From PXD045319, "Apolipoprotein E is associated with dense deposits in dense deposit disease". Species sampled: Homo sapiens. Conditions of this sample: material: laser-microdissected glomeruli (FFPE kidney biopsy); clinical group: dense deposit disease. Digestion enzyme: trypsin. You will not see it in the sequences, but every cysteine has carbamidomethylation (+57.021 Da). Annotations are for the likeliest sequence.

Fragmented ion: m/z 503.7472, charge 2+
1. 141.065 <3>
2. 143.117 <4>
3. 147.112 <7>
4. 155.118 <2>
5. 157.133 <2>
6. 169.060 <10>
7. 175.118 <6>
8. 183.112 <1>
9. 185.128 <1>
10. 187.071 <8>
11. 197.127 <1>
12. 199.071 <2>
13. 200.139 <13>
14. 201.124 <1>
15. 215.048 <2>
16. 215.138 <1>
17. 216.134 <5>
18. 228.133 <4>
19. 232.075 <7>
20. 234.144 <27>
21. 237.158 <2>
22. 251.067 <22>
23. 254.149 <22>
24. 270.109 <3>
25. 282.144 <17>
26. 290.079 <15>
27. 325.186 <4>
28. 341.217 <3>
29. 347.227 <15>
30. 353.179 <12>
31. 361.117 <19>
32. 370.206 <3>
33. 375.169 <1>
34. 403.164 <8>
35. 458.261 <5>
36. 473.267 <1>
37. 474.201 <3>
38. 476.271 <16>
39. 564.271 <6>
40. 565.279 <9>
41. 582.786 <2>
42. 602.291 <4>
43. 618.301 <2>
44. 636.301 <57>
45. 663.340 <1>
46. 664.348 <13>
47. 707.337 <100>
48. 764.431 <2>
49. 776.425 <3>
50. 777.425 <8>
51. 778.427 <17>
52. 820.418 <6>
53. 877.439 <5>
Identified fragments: y1 at 147.112, y2 at 234.144, y3 at 347.227, y4 at 476.271, y5 at 636.301, y6 at 707.337, y7 at 820.418, y8 at 877.439, b2 at 187.071, y2-H2O at 216.134, y4-H2O at 458.261, b2-H2O at 169.060, b3-H2O at 282.144, b4-H2O at 353.179, IA-CO internal at 157.133, IS-H2O internal at 183.112, IA internal at 185.128, IS internal at 201.124, AC internal at 232.075, CE internal at 290.079, ACE internal at 361.117, CEI internal at 403.164, IACE internal at 474.201
Match: EGIACEISK
Assignment confidence: 99%
Modified residues: only the fixed ones; Chemical formula: C41H71N11O16S; Precursor mass error: -0.2 ppm; Cleavages seen: 8 of 8; From protein: Complement component C9 (C9, P02748); Protein's organism: Homo sapiens; Neutral mass: 1005.480 Da